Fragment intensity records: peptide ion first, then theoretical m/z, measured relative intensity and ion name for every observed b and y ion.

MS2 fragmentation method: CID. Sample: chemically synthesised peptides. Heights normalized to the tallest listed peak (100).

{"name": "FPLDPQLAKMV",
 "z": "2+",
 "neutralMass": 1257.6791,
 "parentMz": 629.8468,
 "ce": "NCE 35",
 "data": [[245.128, 6, "b2"], [249.127, 17, "y2"], [345.204, 1, "y6^2"], [358.213, 8, "b3"], [377.222, 13, "y3"], [393.731, 6, "y7^2"], [448.259, 8, "y4"], [451.244, 1, "y8^2"], [473.239, 100, "b4"], [505.787, 3, "b9^2"], [556.313, 39, "y10^2"], [561.343, 10, "y5"], [571.307, 92, "b10^2"], [689.401, 2, "y6"], [698.351, 5, "b6"], [786.454, 97, "y7"], [811.435, 14, "b7"], [882.472, 37, "b8"], [901.481, 15, "y8"], [1010.567, 40, "b9"], [1014.565, 11, "y9"], [1111.618, 3, "y10"], [1141.607, 1, "b10"]]}

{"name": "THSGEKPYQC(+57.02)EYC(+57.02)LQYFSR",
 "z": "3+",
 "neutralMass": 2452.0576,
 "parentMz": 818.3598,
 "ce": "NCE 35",
 "data": [[239.114, 25, "b2"], [262.151, 11, "y2"], [286.645, 3, "y4^2"], [326.146, 20, "b3"], [369.182, 12, "b7^2"], [383.167, 9, "b4"], [407.216, 6, "y6^2"], [409.219, 65, "y3"], [487.232, 8, "y7^2"], [512.210, 39, "b5"], [514.743, 3, "b9^2"], [572.283, 78, "y4"], [594.759, 13, "b10^2"], [633.285, 6, "y9^2"], [640.305, 31, "b6"], [659.280, 61, "b11^2"], [700.341, 86, "y5"], [713.300, 18, "y10^2"], [737.358, 18, "b7"], [740.812, 44, "b12^2"], [777.329, 27, "y11^2"], [813.425, 52, "y6"], [858.861, 1, "y12^2"], [877.369, 67, "b14^2"], [900.421, 8, "b8"], [941.398, 100, "b15^2"], [973.456, 82, "y7"], [1028.480, 15, "b9"], [1107.983, 83, "y17^2"], [1136.519, 76, "y8"], [1139.980, 16, "b18^2"], [1188.510, 7, "b10"], [1265.562, 20, "y9"], [1317.553, 3, "b11"], [1425.593, 14, "y10"], [1480.616, 5, "b12"], [1813.767, 3, "y13"]]}

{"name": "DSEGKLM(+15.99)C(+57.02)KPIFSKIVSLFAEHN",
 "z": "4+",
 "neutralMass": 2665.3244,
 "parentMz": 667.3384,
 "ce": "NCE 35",
 "data": [[200.085, 1, "y3^2"], [203.066, 2, "b2"], [235.603, 2, "y4^2"], [259.116, 1, "b5^2"], [270.120, 10, "y2"], [309.138, 2, "y5^2"], [332.109, 2, "b3"], [365.680, 2, "y6^2"], [386.549, 1, "y10^3"], [388.179, 1, "b10^3"], [389.130, 3, "b4"], [389.176, 3, "b7^2"], [399.162, 5, "y3"], [409.196, 2, "y7^2"], [415.559, 1, "y11^3"], [464.582, 1, "y12^3"], [469.191, 1, "b8^2"], [470.199, 20, "y4"], [474.897, 1, "b12^3"], [502.277, 2, "y13^3"], [515.272, 5, "y9^2"], [517.225, 5, "b5"], [533.239, 10, "b9^2"], [534.628, 9, "y14^3"], [546.606, 10, "b14^3"], [577.326, 6, "y15^3"], [579.319, 22, "y10^2"], [581.765, 4, "b10^2"], [584.300, 22, "b15^3"], [617.268, 97, "y5"], [617.323, 97, "b16^3"], [622.835, 17, "y11^2"], [630.309, 19, "b6"], [630.670, 19, "y16^3"], [646.334, 12, "b17^3"], [679.681, 7, "y17^3"], [696.370, 15, "y12^2"], [711.841, 12, "b12^2"], [717.376, 16, "y18^3"], [730.352, 28, "y6"], [733.051, 11, "b19^3"], [752.912, 9, "y13^2"], [755.357, 15, "b13^2"], [756.730, 11, "b20^3"], [760.074, 7, "y19^3"], [777.345, 11, "b7"], [799.745, 11, "b21^3"], [801.438, 100, "y14^2"], [817.384, 75, "y7"], [819.405, 76, "b14^2"], [822.096, 32, "y21^3"], [845.431, 38, "b22^3"], [865.485, 3, "y15^2"], [875.947, 24, "b15^2"], [916.452, 41, "y8"], [925.481, 11, "b16^2"], [937.375, 14, "b8"], [945.501, 4, "y16^2"], [968.997, 3, "b17^2"], [1025.539, 4, "b18^2"], [1029.536, 11, "y9"], [1065.470, 8, "b9"], [1075.560, 1, "y18^2"], [1099.073, 2, "b19^2"], [1134.592, 2, "b20^2"], [1139.608, 1, "y19^2"], [1157.631, 1, "y10"], [1162.523, 1, "b10"], [1168.119, 1, "y20^2"], [1199.113, 5, "b21^2"], [1232.640, 1, "y21^2"], [1244.663, 1, "y11"], [1267.643, 1, "b22^2"], [1275.607, 1, "b11"], [1391.732, 1, "y12"], [1422.676, 1, "b12"], [1509.708, 1, "b13"], [1601.869, 1, "y14"], [1637.803, 1, "b14"]]}

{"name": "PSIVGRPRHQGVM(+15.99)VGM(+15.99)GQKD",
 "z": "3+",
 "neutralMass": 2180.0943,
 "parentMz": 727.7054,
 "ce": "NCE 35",
 "data": [[224.114, 1, "y4^2"], [262.140, 6, "y2"], [298.176, 2, "b3"], [305.687, 1, "b6^2"], [326.142, 1, "y6^2"], [354.214, 1, "b7^2"], [390.198, 2, "y3"], [397.245, 1, "b4"], [432.264, 4, "b8^2"], [447.220, 4, "y4"], [449.194, 1, "y8^2"], [454.266, 1, "b5"], [527.239, 1, "y10^2"], [591.268, 3, "y11^2"], [593.334, 4, "b11^2"], [594.255, 6, "y5"], [610.367, 7, "b6"], [642.868, 11, "b12^2"], [651.277, 10, "y6"], [659.798, 6, "y12^2"], [716.385, 9, "b13^2"], [737.848, 1, "y13^2"], [750.345, 2, "y7"], [765.920, 13, "b14^2"], [786.375, 7, "y14^2"], [794.430, 14, "b15^2"], [863.521, 6, "b8"], [864.425, 18, "y15^2"], [867.948, 24, "b16^2"], [892.936, 6, "y16^2"], [896.459, 41, "b17^2"], [897.380, 9, "y8"], [942.470, 4, "y17^2"], [960.488, 100, "b18^2"], [996.449, 1, "y9"], [999.012, 5, "y18^2"], [1000.580, 1, "b9"], [1024.536, 2, "b19^2"], [1042.528, 4, "y19^2"], [1053.470, 2, "y10"], [1128.638, 1, "b10"], [1181.529, 1, "y11"], [1185.660, 1, "b11"], [1284.728, 1, "b12"], [1318.588, 1, "y12"], [1571.742, 1, "y14"]]}

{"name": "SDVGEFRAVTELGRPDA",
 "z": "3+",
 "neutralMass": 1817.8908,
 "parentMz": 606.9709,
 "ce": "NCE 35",
 "data": [[203.066, 2, "b2"], [205.082, 1, "y2"], [229.622, 1, "y4^2"], [258.132, 1, "y5^2"], [302.135, 11, "y3"], [314.674, 2, "y6^2"], [359.156, 1, "b4"], [379.196, 1, "y7^2"], [396.188, 19, "b7^2"], [429.719, 13, "y8^2"], [431.706, 4, "b8^2"], [458.236, 5, "y4"], [479.254, 1, "y9^2"], [481.241, 25, "b9^2"], [488.199, 4, "b5"], [515.257, 79, "y5"], [592.823, 3, "y11^2"], [596.286, 23, "b11^2"], [628.341, 23, "y6"], [635.267, 2, "b6"], [652.828, 42, "b12^2"], [666.357, 21, "y12^2"], [681.338, 8, "b13^2"], [730.878, 5, "y13^2"], [757.384, 11, "y7"], [759.389, 100, "y14^2"], [791.368, 9, "b7"], [807.915, 2, "b15^2"], [808.923, 34, "y15^2"], [858.432, 24, "y8"], [862.405, 4, "b8"], [865.429, 26, "b16^2"], [957.500, 1, "y9"], [961.474, 10, "b9"], [1028.537, 4, "y10"], [1062.521, 2, "b10"], [1191.564, 3, "b11"]]}

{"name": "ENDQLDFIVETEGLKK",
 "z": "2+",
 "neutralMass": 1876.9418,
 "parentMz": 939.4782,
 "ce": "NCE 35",
 "data": [[275.208, 3, "y2"], [359.120, 5, "b3"], [388.292, 2, "y3"], [445.313, 17, "y4"], [452.261, 5, "y8^2"], [487.178, 5, "b4"], [508.803, 2, "y9^2"], [574.356, 9, "y5"], [582.337, 29, "y10^2"], [600.262, 9, "b5"], [639.851, 2, "y11^2"], [675.404, 42, "y6"], [696.393, 6, "y12^2"], [715.289, 13, "b6"], [760.422, 47, "y13^2"], [804.446, 57, "y7"], [817.935, 31, "y14^2"], [862.358, 10, "b7"], [866.425, 3, "b15^2"], [874.957, 23, "y15^2"], [903.515, 100, "y8"], [975.442, 11, "b8"], [1016.599, 51, "y9"], [1074.510, 11, "b9"], [1163.667, 80, "y10"], [1203.553, 7, "b10"], [1278.694, 73, "y11"], [1304.600, 3, "b11"], [1391.778, 24, "y12"], [1433.643, 1, "b12"], [1490.665, 2, "b13"], [1519.837, 7, "y13"], [1603.749, 6, "b14"], [1634.864, 2, "y14"], [1731.844, 2, "b15"]]}

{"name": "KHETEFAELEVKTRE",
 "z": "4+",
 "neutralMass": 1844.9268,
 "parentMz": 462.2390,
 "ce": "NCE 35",
 "data": [[132.406, 1, "b3^3"], [148.060, 2, "y1"], [166.089, 1, "b4^3"], [198.106, 1, "b3^2"], [203.108, 1, "y3^2"], [209.103, 1, "b5^3"], [211.462, 1, "y5^3"], [248.629, 1, "b4^2"], [254.477, 1, "y6^3"], [266.161, 2, "b2"], [267.156, 3, "y4^2"], [304.162, 6, "y2"], [313.151, 12, "b5^2"], [316.690, 46, "y5^2"], [335.185, 1, "y8^3"], [358.865, 5, "y9^3"], [381.211, 2, "y6^2"], [386.685, 9, "b6^2"], [395.204, 4, "b3"], [405.209, 14, "y3"], [405.528, 14, "b10^3"], [407.887, 36, "y10^3"], [422.203, 7, "b7^2"], [437.753, 31, "y7^2"], [481.249, 1, "b12^3"], [484.584, 2, "y12^3"], [486.725, 5, "b8^2"], [496.251, 2, "b4"], [502.275, 31, "y8^2"], [527.598, 1, "y13^3"], [533.304, 9, "y4"], [537.793, 62, "y9^2"], [543.267, 8, "b9^2"], [566.965, 6, "b14^3"], [573.285, 6, "y14^3"], [607.788, 22, "b10^2"], [611.327, 100, "y10^2"], [625.294, 8, "b5"], [632.373, 5, "y5"], [657.322, 4, "b11^2"], [675.849, 9, "y11^2"], [721.370, 1, "b12^2"], [726.372, 1, "y12^2"], [761.415, 2, "y6"], [772.362, 2, "b6"], [843.400, 1, "b7"], [859.423, 1, "y14^2"], [874.499, 1, "y7"], [972.442, 1, "b8"], [1003.542, 1, "y8"], [1074.579, 1, "y9"], [1085.526, 1, "b9"], [1214.569, 1, "b10"]]}

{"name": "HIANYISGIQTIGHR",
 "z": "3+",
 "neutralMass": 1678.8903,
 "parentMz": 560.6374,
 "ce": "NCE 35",
 "data": [[175.119, 4, "y1"], [185.103, 2, "y3^2"], [241.645, 1, "y4^2"], [251.150, 14, "b2"], [292.169, 2, "y5^2"], [300.150, 3, "b5^2"], [312.178, 6, "y2"], [322.187, 2, "b3"], [356.692, 13, "b6^2"], [369.199, 27, "y3"], [400.208, 6, "b7^2"], [412.741, 4, "y7^2"], [428.719, 2, "b8^2"], [436.230, 5, "b4"], [441.251, 10, "y8^2"], [482.283, 19, "y4"], [484.767, 19, "y9^2"], [485.261, 19, "b9^2"], [541.309, 6, "y10^2"], [549.291, 10, "b10^2"], [583.331, 34, "y5"], [599.294, 38, "b5"], [622.841, 5, "y11^2"], [656.356, 1, "b12^2"], [679.862, 4, "y12^2"], [711.390, 42, "y6"], [712.378, 29, "b6"], [715.381, 100, "y13^2"], [771.923, 32, "y14^2"], [799.410, 8, "b7"], [824.474, 3, "y7"], [856.431, 34, "b8"], [881.495, 9, "y8"], [968.527, 21, "y9"], [969.515, 21, "b9"], [1081.611, 1, "y10"], [1097.574, 3, "b10"], [1198.621, 1, "b11"], [1244.675, 1, "y11"], [1311.706, 1, "b12"], [1368.727, 1, "b13"]]}

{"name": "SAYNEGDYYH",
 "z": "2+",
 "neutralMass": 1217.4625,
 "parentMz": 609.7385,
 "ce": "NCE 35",
 "data": [[319.140, 5, "y2"], [322.140, 8, "b3"], [392.151, 1, "y6^2"], [436.183, 7, "b4"], [449.172, 1, "y7^2"], [482.203, 12, "y3"], [530.704, 100, "y8^2"], [565.225, 23, "b5"], [566.223, 9, "y9^2"], [597.230, 8, "y4"], [622.247, 1, "b6"], [654.252, 72, "y5"], [737.274, 5, "b7"], [783.294, 28, "y6"], [897.337, 43, "y7"], [900.337, 2, "b8"], [1060.401, 19, "y8"], [1063.400, 2, "b9"], [1131.438, 1, "y9"]]}

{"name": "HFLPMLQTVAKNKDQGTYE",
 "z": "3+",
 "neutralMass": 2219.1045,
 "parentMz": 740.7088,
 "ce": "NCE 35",
 "data": [[248.139, 1, "b4^2"], [285.135, 20, "b2"], [311.124, 5, "y2"], [370.202, 3, "b6^2"], [398.219, 9, "b3"], [412.171, 1, "y3"], [434.231, 2, "b7^2"], [469.193, 2, "y4"], [484.755, 6, "b8^2"], [495.271, 2, "b4"], [534.289, 1, "b9^2"], [541.759, 3, "y9^2"], [577.278, 6, "y10^2"], [597.251, 11, "y5"], [626.312, 18, "b5"], [677.336, 9, "y12^2"], [712.278, 8, "y6"], [741.365, 1, "y13^2"], [797.907, 4, "y14^2"], [812.437, 27, "b14^2"], [840.373, 12, "y7"], [863.427, 5, "y15^2"], [867.455, 13, "b7"], [876.467, 14, "b15^2"], [904.977, 8, "b16^2"], [911.954, 81, "y16^2"], [954.416, 21, "y8"], [955.501, 21, "b17^2"], [968.496, 100, "y17^2"], [968.502, 100, "b8"], [1037.033, 10, "b18^2"], [1042.030, 55, "y18^2"], [1067.571, 6, "b9"], [1082.511, 9, "y9"], [1138.608, 5, "b10"], [1153.548, 12, "y10"], [1252.617, 3, "y11"], [1266.703, 1, "b11"], [1353.664, 2, "y12"], [1380.746, 1, "b12"], [1481.723, 1, "y13"], [1508.841, 1, "b13"]]}

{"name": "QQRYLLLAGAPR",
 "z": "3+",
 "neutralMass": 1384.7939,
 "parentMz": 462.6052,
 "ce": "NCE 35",
 "data": [[172.108, 1, "y3^2"], [175.119, 25, "y1"], [207.116, 1, "b3^2"], [236.137, 8, "y5^2"], [257.124, 5, "b2"], [272.172, 13, "y2"], [292.679, 23, "y6^2"], [343.209, 27, "y3"], [345.190, 9, "b5^2"], [349.221, 14, "y7^2"], [400.230, 100, "y4"], [401.732, 52, "b6^2"], [405.763, 19, "y8^2"], [413.226, 7, "b3"], [458.274, 5, "b7^2"], [471.267, 62, "y5"], [487.295, 6, "y9^2"], [493.793, 59, "b8^2"], [522.303, 17, "b9^2"], [565.346, 17, "y10^2"], [576.289, 1, "b4"], [584.352, 20, "y6"], [606.348, 10, "b11^2"], [629.375, 9, "y11^2"], [689.373, 4, "b5"], [697.436, 5, "y7"], [802.457, 12, "b6"], [810.520, 2, "y8"], [915.541, 2, "b7"], [986.578, 1, "b8"]]}

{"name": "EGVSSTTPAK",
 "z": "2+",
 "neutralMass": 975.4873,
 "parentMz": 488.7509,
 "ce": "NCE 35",
 "data": [[147.113, 3, "y1"], [187.071, 8, "b2"], [218.150, 3, "y2"], [259.153, 1, "y5^2"], [286.140, 12, "b3"], [302.669, 1, "y6^2"], [315.203, 100, "y3"], [346.185, 4, "y7^2"], [373.172, 6, "b4"], [395.719, 10, "y8^2"], [416.250, 32, "y4"], [424.230, 16, "y9^2"], [460.204, 4, "b5"], [517.298, 45, "y5"], [561.251, 2, "b6"], [604.330, 39, "y6"], [662.299, 5, "b7"], [691.362, 64, "y7"], [759.352, 1, "b8"], [790.430, 4, "y8"], [830.389, 2, "b9"], [847.452, 1, "y9"]]}

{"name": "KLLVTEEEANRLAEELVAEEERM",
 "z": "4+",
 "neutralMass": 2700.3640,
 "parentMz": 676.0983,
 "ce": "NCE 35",
 "data": [[242.186, 1, "b2"], [278.197, 1, "b5^2"], [282.626, 1, "y4^2"], [306.159, 3, "y2"], [347.147, 1, "y5^2"], [355.270, 1, "b3"], [382.666, 5, "y6^2"], [407.239, 1, "b7^2"], [428.570, 1, "b11^3"], [432.200, 3, "y7^2"], [435.202, 8, "y3"], [454.339, 1, "b4"], [466.265, 1, "b12^3"], [471.761, 1, "b8^2"], [488.742, 1, "y8^2"], [507.279, 1, "b9^2"], [532.958, 3, "b14^3"], [553.263, 1, "y9^2"], [555.386, 2, "b5"], [564.245, 11, "y4"], [564.301, 11, "b10^2"], [575.972, 8, "b15^3"], [587.293, 2, "y15^3"], [613.667, 16, "b16^3"], [630.307, 2, "y16^3"], [642.351, 3, "b11^2"], [653.303, 4, "y11^2"], [670.369, 1, "b18^3"], [684.429, 1, "b6"], [693.287, 16, "y5"], [698.893, 2, "b12^2"], [713.383, 8, "b19^3"], [716.336, 1, "y18^3"], [734.412, 2, "b13^2"], [750.018, 1, "y19^3"], [756.397, 9, "b20^3"], [764.324, 19, "y6"], [783.041, 2, "y20^3"], [798.933, 6, "b14^2"], [799.411, 6, "b21^3"], [813.472, 2, "b7"], [820.736, 9, "y21^3"], [851.445, 100, "b22^3"], [858.430, 2, "y22^3"], [863.393, 32, "y7"], [863.455, 32, "b15^2"], [880.436, 2, "y15^2"], [919.997, 42, "b16^2"], [942.514, 1, "b8"], [944.957, 1, "y16^2"], [969.531, 24, "b17^2"], [976.477, 1, "y8"], [1005.049, 8, "b18^2"], [1009.478, 1, "y17^2"], [1013.551, 1, "b9"], [1069.571, 2, "b19^2"], [1105.519, 1, "y9"], [1124.524, 1, "y19^2"], [1127.594, 1, "b10"], [1174.058, 1, "y20^2"], [1198.613, 1, "b21^2"], [1230.600, 1, "y21^2"], [1234.562, 1, "y10"], [1467.817, 1, "b13"]]}

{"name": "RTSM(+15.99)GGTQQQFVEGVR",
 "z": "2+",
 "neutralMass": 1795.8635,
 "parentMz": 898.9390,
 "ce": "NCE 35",
 "data": [[274.187, 1, "y2"], [331.209, 38, "y3"], [345.188, 3, "b3"], [460.251, 6, "y4"], [482.219, 4, "b9^2"], [492.223, 5, "b4"], [546.249, 2, "b10^2"], [549.245, 5, "b5"], [559.320, 19, "y5"], [596.309, 9, "y10^2"], [606.266, 23, "b6"], [619.783, 9, "b11^2"], [653.331, 7, "y12^2"], [669.317, 5, "b12^2"], [706.388, 14, "y6"], [707.314, 9, "b7"], [762.349, 6, "b14^2"], [770.365, 16, "y14^2"], [811.883, 8, "b15^2"], [820.888, 15, "y15^2"], [834.447, 100, "y7"], [835.373, 86, "b8"], [962.505, 8, "y8"], [963.431, 17, "b9"], [1090.564, 10, "y9"], [1091.490, 10, "b10"], [1191.612, 5, "y10"], [1238.558, 7, "b11"], [1248.633, 10, "y11"], [1305.655, 8, "y12"], [1337.627, 12, "b12"], [1466.669, 45, "b13"], [1523.691, 2, "b14"], [1539.722, 3, "y14"], [1622.759, 18, "b15"], [1640.770, 4, "y15"]]}